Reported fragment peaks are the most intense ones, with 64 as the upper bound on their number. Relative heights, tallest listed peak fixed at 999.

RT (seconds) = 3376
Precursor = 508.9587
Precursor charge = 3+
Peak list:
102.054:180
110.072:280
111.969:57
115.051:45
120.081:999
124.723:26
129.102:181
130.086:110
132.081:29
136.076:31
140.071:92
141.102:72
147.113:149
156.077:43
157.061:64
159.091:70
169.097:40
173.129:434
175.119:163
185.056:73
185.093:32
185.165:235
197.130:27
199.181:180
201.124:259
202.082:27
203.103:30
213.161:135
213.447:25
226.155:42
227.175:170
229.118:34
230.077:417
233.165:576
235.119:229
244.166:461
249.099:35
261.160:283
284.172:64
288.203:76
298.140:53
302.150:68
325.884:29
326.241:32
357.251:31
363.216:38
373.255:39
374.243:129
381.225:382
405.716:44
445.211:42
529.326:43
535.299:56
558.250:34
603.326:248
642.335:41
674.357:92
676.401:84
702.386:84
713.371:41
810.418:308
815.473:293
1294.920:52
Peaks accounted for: 147.113 y1; 284.172 y2; 381.225 y3; 642.335 y5; 713.371 y6; 810.418 y7; 405.716 y7^2; 261.160 b2; 374.243 b3; 129.102 y1-18; 130.086 y1-17; 363.216 y3-18; 233.165 a2; 298.140 EPA internal; 326.241 LLV internal; 102.054 Imm-E; 110.072 Imm-H; 120.081 Imm-F
First choice: LFLLVEPANFPHK
Reliability: 99%
Alternatives: none close
Mods: none; Calculated monoisotopic mass: 1523.8500 Da; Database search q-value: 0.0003

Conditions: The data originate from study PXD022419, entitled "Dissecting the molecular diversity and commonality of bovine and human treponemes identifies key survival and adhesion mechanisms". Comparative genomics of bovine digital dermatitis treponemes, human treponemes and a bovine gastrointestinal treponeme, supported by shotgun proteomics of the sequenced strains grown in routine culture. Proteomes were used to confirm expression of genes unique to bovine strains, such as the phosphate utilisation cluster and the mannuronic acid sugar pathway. The proteins were cleaved with trypsin. Acquired on Q Exactive.